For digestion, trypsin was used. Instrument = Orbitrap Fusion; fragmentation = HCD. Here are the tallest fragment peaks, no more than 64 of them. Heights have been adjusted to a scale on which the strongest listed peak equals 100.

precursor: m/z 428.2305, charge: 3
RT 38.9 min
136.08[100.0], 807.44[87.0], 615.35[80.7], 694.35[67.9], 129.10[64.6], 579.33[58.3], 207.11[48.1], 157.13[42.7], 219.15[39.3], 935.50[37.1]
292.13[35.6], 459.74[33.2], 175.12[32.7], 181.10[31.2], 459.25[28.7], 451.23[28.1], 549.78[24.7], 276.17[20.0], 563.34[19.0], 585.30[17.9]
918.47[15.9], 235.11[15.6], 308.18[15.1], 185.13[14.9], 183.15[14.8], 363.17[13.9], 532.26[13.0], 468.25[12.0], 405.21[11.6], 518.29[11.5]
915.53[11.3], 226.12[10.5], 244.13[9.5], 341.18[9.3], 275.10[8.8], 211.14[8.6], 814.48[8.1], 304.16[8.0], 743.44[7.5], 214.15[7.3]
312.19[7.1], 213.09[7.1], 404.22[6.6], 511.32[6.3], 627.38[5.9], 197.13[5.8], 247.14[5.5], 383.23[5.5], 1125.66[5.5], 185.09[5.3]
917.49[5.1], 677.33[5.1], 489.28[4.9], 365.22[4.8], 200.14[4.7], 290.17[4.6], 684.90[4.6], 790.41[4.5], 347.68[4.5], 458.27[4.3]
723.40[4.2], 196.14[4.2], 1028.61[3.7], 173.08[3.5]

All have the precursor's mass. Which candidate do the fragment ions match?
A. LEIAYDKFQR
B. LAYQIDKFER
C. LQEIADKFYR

B
Count of matched b and y ions: 2 for A, 15 for B and 2 for C.

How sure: 0.99
Explained peaks: 136.08 immonium Y, 157.13 a2, 175.12 y1, 185.13 b2, 207.11 internal AY-CO, 226.12 y3(2+), 235.11 internal AY, 244.13 internal DK, 290.17 y4(2+), 292.13 internal YQ, 304.16 y2, 347.68 y5(2+), 363.17 internal AYQ, 404.22 y6(2+), 451.23 y3, 459.25 y7-H2O(2+), 459.74 y7-NH3(2+), 468.25 y7(2+), 549.78 y8(2+), 579.33 y4, 585.30 y9(2+), 677.33 y5-NH3, 694.35 y5, 790.41 y6-NH3, 807.44 y6, 917.49 y7-H2O, 918.47 y7-NH3, 935.50 y7